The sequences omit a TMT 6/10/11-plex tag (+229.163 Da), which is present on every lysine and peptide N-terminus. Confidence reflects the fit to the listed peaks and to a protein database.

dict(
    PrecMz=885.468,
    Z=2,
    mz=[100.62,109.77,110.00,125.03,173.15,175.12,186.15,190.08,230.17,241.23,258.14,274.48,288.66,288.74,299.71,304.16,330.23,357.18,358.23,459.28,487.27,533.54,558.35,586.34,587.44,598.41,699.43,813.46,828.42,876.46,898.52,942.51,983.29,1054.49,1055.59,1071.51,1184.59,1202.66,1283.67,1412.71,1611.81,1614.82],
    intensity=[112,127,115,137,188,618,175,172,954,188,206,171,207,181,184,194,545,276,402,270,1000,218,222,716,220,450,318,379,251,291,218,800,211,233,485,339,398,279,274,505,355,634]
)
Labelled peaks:
175.12: y1
304.16: y2
828.42: y6
1071.51: y8
1184.59: y9
1283.67: y10
1412.71: y11
358.23: b1
487.27: b2
586.34: b3
699.43: b4
813.46: b5
942.51: b6
1055.59: b7
1202.66: b8
1054.49: y8-NH3
330.23: a1
459.28: a2
558.35: a3
876.46: prec-H2O 2+
357.18: int(INE)
230.17: intact tag
Top candidate: QEVINELFYTER, very high
Modified residues: only the fixed ones; Elemental formula: C77[13C]4H125N18[15N]O25; Explained intensity: 69%; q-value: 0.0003; Precursor neutral mass: 1768.921 Da; Order taken from the database: Y9-T10

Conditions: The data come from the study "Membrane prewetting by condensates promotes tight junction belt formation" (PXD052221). Derived from Canis lupus familiaris. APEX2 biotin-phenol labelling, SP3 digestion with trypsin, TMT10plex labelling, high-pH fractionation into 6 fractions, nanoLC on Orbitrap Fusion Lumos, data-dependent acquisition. Experimental condition: strain: MDCK-II. Peptides were generated by digestion with trypsin. Data acquired on Orbitrap Fusion Lumos.